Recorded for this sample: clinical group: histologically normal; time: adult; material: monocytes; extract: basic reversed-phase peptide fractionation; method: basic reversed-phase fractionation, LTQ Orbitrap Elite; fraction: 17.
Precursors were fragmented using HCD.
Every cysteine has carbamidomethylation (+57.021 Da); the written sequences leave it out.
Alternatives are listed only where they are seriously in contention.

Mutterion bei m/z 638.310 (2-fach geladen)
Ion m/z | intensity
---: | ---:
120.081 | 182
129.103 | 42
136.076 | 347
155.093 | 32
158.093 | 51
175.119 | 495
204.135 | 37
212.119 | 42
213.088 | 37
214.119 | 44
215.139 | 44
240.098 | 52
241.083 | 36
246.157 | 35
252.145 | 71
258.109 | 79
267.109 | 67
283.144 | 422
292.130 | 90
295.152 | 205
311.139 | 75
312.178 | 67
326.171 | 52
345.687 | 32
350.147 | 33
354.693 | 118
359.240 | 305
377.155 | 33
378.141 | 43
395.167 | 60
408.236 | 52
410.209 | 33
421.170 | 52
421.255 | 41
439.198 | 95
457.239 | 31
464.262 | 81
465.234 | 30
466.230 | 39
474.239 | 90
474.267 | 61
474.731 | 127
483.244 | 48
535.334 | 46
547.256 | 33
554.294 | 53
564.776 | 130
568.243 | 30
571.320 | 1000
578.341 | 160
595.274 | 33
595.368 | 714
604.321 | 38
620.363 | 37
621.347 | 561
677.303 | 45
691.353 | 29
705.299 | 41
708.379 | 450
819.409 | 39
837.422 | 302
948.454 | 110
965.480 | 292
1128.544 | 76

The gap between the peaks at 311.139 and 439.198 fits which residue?
The interval measures 128.059 and matches glutamine (Q), residue mass 128.059.

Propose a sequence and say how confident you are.
FYQEHPDLAR
ID confidence: 99%
Lower-ranked matches: nothing close

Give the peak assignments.
imm(F) at 120.081, imm(Y) at 136.076, y1-17 at 158.093, y1 at 175.119, PD internal at 213.088, QE-18 internal at 240.098, y2 at 246.157, QE internal at 258.109, EH internal at 267.109, a2 at 283.144, YQ internal at 292.130, b2 at 311.139, PDL internal at 326.171, y6-18^2 at 345.687, HPD internal at 350.147, y6^2 at 354.693, y3 at 359.240, QEH-18 internal at 377.155, QEH internal at 395.167, y7-18^2 at 410.209, YQE internal at 421.170, b3 at 439.198, y4-17 at 457.239, y8-18^2 at 474.239, y4 at 474.267, y8-17^2 at 474.731, y8^2 at 483.244, y5-17 at 554.294, y9^2 at 564.776, b4 at 568.243, y5 at 571.320, a5 at 677.303, y6-17 at 691.353, b5 at 705.299, y6 at 708.379, y7-18 at 819.409, y7 at 837.422, y8-17 at 948.454, y8 at 965.480, y9 at 1128.544

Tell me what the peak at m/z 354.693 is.
m/z: 354.693 | Ion: y6^2 | Description: the last 6 residues (HPDLAR), charge 2+

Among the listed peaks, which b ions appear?
b2, b3, b4 and b5.

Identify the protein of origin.
Probable ATP-dependent RNA helicase DDX5 (DDX5, P17844), residues 58 to 67.